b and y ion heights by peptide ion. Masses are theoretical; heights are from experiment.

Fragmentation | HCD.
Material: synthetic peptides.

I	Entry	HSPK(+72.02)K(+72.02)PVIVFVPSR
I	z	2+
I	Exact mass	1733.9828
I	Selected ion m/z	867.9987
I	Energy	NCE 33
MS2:
175.119 [24] "y(1)"
225.098 [66] "b(2)"
359.204 [13] "y(3)"
522.267 [5] "b(4)"
605.341 [6] "y(5)"
722.383 [12] "b(5)"
755.953 [33] "y(12)^2+"
1013.614 [100] "y(9)"
1213.730 [22] "y(10)"
1510.899 [59] "y(12)"

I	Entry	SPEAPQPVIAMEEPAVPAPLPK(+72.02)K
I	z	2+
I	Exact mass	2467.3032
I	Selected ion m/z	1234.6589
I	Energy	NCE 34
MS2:
147.113 [2] "y(1)"
185.092 [14] "b(2)"
314.135 [32] "b(3)"
347.229 [7] "y(2)"
385.172 [35] "b(4)"
444.282 [98] "y(3)"
482.225 [4] "b(5)"
557.366 [3] "y(4)"
610.283 [16] "b(6)"
654.419 [42] "y(5)"
725.456 [5] "y(6)"
806.404 [7] "b(8)"
822.508 [100] "y(7)"
919.488 [9] "b(9)"
921.577 [8] "y(8)"
990.525 [4] "b(10)"
1089.667 [49] "y(10)"
1218.709 [10] "y(11)"
1347.752 [10] "y(12)"
1379.651 [5] "b(13)"
1478.792 [15] "y(13)"
1547.741 [3] "b(15)"
1549.829 [26] "y(14)"
1662.913 [8] "y(15)"
1859.035 [17] "y(17)"

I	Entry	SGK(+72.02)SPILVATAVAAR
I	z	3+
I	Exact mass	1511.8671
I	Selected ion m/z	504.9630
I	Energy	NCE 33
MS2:
145.061 [3] "b(2)"
173.092 [72] "b(3)^2+"
175.119 [51] "y(1)"
246.156 [23] "y(2)"
265.134 [2] "b(5)^2+"
294.677 [3] "y(6)^2+"
317.193 [25] "y(3)"
321.676 [2] "b(6)^2+"
345.177 [35] "b(3)"
378.219 [6] "b(7)^2+"
416.262 [61] "y(4)"
427.753 [9] "b(8)^2+"
432.209 [28] "b(4)"
487.299 [60] "y(5)"
529.262 [15] "b(5)"
588.346 [93] "y(6)"
642.346 [50] "b(6)"
659.383 [100] "y(7)"
755.430 [67] "b(7)"
758.452 [41] "y(8)"
854.498 [8] "b(8)"
871.536 [11] "y(9)"
925.535 [2] "b(9)"

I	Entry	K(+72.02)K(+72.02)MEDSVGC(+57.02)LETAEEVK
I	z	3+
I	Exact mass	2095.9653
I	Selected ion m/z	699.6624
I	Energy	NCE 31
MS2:
147.113 [40] "y(1)"
201.123 [21] "b(2)^2+"
246.181 [39] "y(2)"
288.155 [8] "y(5)^2+"
331.165 [1] "b(4)^2+"
375.224 [9] "y(3)"
388.678 [1] "b(5)^2+"
401.239 [41] "b(2)"
432.194 [15] "b(6)^2+"
481.729 [13] "b(7)^2+"
504.266 [20] "y(4)"
510.239 [7] "b(8)^2+"
532.280 [26] "b(3)"
539.758 [10] "y(9)^2+"
568.269 [10] "y(10)^2+"
575.304 [27] "y(5)"
590.255 [2] "b(9)^2+"
646.797 [1] "b(10)^2+"
661.323 [20] "b(4)"
676.351 [52] "y(6)"
718.832 [1] "y(13)^2+"
761.842 [1] "b(12)^2+"
776.349 [15] "b(5)"
783.354 [3] "y(14)^2+"
805.394 [100] "y(7)"
848.874 [2] "y(15)^2+"
863.382 [45] "b(6)"
918.478 [50] "y(8)"
948.932 [1] "y(16)^2+"
962.450 [11] "b(7)"
1019.471 [9] "b(8)"
1078.509 [2] "y(9)"
1135.530 [12] "y(10)"

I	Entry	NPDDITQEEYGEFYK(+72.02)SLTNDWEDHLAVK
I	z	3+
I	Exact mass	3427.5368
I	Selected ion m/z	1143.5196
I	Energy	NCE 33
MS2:
147.113 [25] "y(1)"
212.103 [29] "b(2)"
246.181 [16] "y(2)"
317.218 [35] "y(3)"
327.130 [10] "b(3)"
430.302 [22] "y(4)"
442.157 [100] "b(4)"
499.259 [3] "y(8)^2+"
555.241 [38] "b(5)"
567.361 [58] "y(5)"
613.794 [5] "y(10)^2+"
656.289 [17] "b(6)"
664.318 [7] "y(11)^2+"
682.388 [33] "y(6)"
720.859 [4] "y(12)^2+"
764.376 [3] "y(13)^2+"
784.347 [15] "b(7)"
811.431 [24] "y(7)"
864.434 [7] "y(14)^2+"
913.390 [19] "b(8)"
945.965 [5] "y(15)^2+"
997.510 [54] "y(8)"
1019.499 [4] "y(16)^2+"
1042.432 [27] "b(9)"
1112.531 [38] "y(18)^2+"
1112.537 [38] "y(9)"
1194.063 [3] "y(19)^2+"
1205.496 [10] "b(10)"
1226.580 [41] "y(10)"
1258.584 [2] "y(20)^2+"
1262.517 [6] "b(11)"
1323.106 [2] "y(21)^2+"
1327.628 [80] "y(11)"
1391.560 [20] "b(12)"
1437.659 [4] "y(23)^2+"
1440.712 [32] "y(12)"
1527.744 [83] "y(13)"
1538.628 [6] "b(13)"
1701.692 [4] "b(14)"
1727.860 [26] "y(14)"
1890.923 [9] "y(15)"

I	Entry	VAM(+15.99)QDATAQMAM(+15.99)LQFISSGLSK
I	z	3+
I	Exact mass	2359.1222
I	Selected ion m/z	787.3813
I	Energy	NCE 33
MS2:
147.113 [16] "y(1)"
171.113 [56] "b(2)"
234.145 [38] "y(2)"
318.148 [15] "b(3)"
347.229 [10] "y(3)"
404.250 [25] "y(4)"
446.207 [7] "b(4)"
491.282 [32] "y(5)"
561.234 [15] "b(5)"
578.314 [98] "y(6)"
632.271 [19] "b(6)"
691.398 [61] "y(7)"
733.319 [21] "b(7)"
804.356 [20] "b(8)"
838.467 [100] "y(8)"
932.414 [64] "b(9)"
966.525 [67] "y(9)"
1063.455 [16] "b(10)"
1079.609 [57] "y(10)"
1134.492 [10] "b(11)"
1226.645 [28] "y(11)"
1281.527 [6] "b(12)"
1297.682 [19] "y(12)"
1394.611 [2] "b(13)"
1428.723 [8] "y(13)"